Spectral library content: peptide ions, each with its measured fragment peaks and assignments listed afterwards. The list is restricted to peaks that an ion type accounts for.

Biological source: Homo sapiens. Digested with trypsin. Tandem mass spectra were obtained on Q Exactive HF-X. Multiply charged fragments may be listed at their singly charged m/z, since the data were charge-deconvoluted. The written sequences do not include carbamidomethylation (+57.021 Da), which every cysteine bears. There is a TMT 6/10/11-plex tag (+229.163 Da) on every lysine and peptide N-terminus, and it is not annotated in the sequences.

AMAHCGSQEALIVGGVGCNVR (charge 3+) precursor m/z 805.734
101.071; 3.6 [imm Q]
110.071; 7.4 [imm H]
133.043; 3.3 [imm C(cam)]
175.119; 8.5 [y1]
213.160; 1.8 [int IV]
230.170; 21.1 [whole tag]
301.207; 5.8 [b1]
320.675; 4.6 [b4 2+]
432.247; 5.5 [b2]
463.713; 6.1 [b7-H2O 2+]
472.717; 3.8 [b7 2+]
503.285; 14.9 [b3]
605.282; 5.2 [y5]
612.350; 2.5 [a4]
640.343; 16.2 [b4]
772.379; 12.4 [a5]
800.374; 6.8 [b5]
818.393; 42.3 [y8]
857.395; 14.5 [b6]
917.462; 41.3 [y9]
1030.547; 28.6 [y10]
1054.472; 21.5 [b8-H2O]
1072.487; 33.7 [b8]
1143.627; 9.1 [y11]
1183.511; 13.5 [b9-H2O]
1201.529; 71.1 [b9]
1214.667; 14.2 [y12]
1254.550; 9.2 [b10-H2O]
1272.565; 100.0 [b10]
1385.648; 21.5 [b11]
ID confidence: 99%

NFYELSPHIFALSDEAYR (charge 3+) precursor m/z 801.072
110.071; 23.7 [imm H]
120.081; 9.8 [imm F]
136.076; 15.8 [imm Y]
175.119; 16.5 [y1]
230.170; 100.0 [whole tag]
491.281; 11.2 [b2]
538.262; 13.5 [y4]
654.346; 15.4 [b3]
740.321; 8.3 [y6]
783.388; 38.4 [b4]
853.405; 8.3 [y7]
896.471; 14.6 [b5]
924.443; 13.7 [y8]
965.493; 24.8 [b6-H2O]
983.505; 40.3 [b6]
1071.511; 41.4 [y9]
1184.595; 18.2 [y10]
1217.615; 23.8 [b8]
ID confidence: 99%

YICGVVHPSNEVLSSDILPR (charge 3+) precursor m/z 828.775
110.071; 100.0 [imm H]
136.076; 17.4 [imm Y]
157.097; 3.7 [int GV]
158.093; 4.7 [y1-NH3]
175.119; 15.6 [y1]
185.092; 4.3 [int PS]
201.123; 3.5 [int LS]
209.140; 2.9 [int VH-CO]
230.170; 65.7 [whole tag]
235.119; 15.6 [int HP]
237.135; 3.0 [int VH]
244.093; 4.3 [int NE]
255.145; 17.1 [y2-NH3]
272.172; 16.4 [y2]
281.125; 4.5 [int PSN-H2O]
299.135; 7.6 [int PSN]
331.125; 3.0 [int SNE]
365.239; 2.9 [a1]
368.229; 2.8 [y3-NH3]
385.257; 5.2 [y3]
393.234; 14.1 [b1]
403.183; 3.6 [int LSSD]
428.178; 16.9 [int PSNE]
498.340; 40.8 [y4]
506.318; 14.3 [b2]
527.246; 6.3 [int PSNEV]
666.349; 8.3 [b3]
700.396; 3.6 [y6]
723.371; 43.3 [b4]
787.431; 23.4 [y7]
794.444; 29.8 [a5]
822.439; 88.4 [b5]
893.513; 9.2 [a6]
900.516; 29.2 [y8]
921.507; 80.1 [b6]
999.584; 17.1 [y9]
1030.573; 15.4 [a7]
1058.567; 23.7 [b7]
1128.627; 9.1 [y10]
1242.668; 13.6 [prec 2+]
1311.689; 3.8 [y12-H2O]
1329.703; 19.3 [y12]
1408.741; 8.4 [y13-H2O]
1426.753; 65.2 [y13]
1485.737; 12.4 [b11]
1545.806; 6.6 [y14-H2O]
1563.818; 4.4 [y14]
1584.797; 6.2 [b12]
1766.917; 3.4 [b14-H2O]
1986.983; 7.2 [b16]
ID confidence: 99%